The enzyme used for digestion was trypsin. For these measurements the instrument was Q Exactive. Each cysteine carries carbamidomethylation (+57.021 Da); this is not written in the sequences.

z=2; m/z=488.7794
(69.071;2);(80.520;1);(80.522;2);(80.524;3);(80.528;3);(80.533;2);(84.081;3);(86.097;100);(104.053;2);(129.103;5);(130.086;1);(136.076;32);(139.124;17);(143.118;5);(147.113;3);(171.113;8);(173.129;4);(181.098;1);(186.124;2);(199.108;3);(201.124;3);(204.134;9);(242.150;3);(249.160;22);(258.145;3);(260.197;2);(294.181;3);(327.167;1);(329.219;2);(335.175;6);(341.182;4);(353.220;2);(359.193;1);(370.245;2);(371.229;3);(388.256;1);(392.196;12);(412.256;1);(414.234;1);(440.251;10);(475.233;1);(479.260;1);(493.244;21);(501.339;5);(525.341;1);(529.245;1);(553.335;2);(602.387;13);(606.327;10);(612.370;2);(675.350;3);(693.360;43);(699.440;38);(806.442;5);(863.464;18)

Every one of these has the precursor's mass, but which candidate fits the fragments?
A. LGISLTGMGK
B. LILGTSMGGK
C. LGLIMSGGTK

A, that is, LGISLTGMGK. Compare the matched b and y ions: 11 for A, 4 for B and 5 for C.

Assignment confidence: almost certain, 99%
Assigned peaks: y1 at 147.113 | y2 at 204.134 | y3 at 335.175 | y4 at 392.196 | y5 at 493.244 | y6 at 606.327 | y7 at 693.360 | y8 at 806.442 | y9 at 863.464 | b2 at 171.113 | b4 at 371.229 | y1-H2O at 129.103 | y1-NH3 at 130.086 | y2-H2O at 186.124 | y5-H2O at 475.233 | y7-H2O at 675.350 | b4-H2O at 353.220 | a2 at 143.118 | IS-CO internal at 173.129 | IS internal at 201.124 | GIS internal at 258.145 | SLTG internal at 359.193 | immonium K-NH3 at 84.081 | immonium L/I at 86.097 | immonium M at 104.053